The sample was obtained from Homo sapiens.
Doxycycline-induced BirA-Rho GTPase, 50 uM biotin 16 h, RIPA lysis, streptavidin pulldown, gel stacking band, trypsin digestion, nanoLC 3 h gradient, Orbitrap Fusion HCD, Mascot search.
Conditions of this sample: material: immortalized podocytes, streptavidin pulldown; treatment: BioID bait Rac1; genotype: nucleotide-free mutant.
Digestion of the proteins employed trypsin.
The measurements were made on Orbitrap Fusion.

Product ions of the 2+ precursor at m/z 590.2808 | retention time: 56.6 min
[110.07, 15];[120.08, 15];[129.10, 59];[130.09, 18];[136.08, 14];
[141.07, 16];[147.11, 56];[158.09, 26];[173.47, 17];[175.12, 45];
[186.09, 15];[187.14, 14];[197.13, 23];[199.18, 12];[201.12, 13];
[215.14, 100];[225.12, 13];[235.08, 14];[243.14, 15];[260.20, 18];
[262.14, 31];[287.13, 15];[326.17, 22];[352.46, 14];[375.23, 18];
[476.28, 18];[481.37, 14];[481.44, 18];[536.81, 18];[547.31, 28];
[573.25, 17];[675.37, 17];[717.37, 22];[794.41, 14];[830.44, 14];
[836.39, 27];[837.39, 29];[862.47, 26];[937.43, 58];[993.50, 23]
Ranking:
- EITC[Carboxymethyl]QATIDK 0.99
Modified residues: carboxymethylation on C4; Molecular formula: C48H82N12O20S; Calculated monoisotopic mass: 1178.5489 Da; Mass error: -1.6 ppm; Share of listed intensity explained: 50%; Bond coverage: 8 of 9; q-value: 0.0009; Taxon: Homo sapiens
What each peak is: y1-18 at 129.10; y1-17 at 130.09; y1 at 147.11; a2 at 215.14; b2-18 at 225.12; b2 at 243.14; y2 at 262.14; b3-18 at 326.17; y3 at 375.23; y4 at 476.28; y5 at 547.31; y6 at 675.37; y7 at 836.39; y8 at 937.43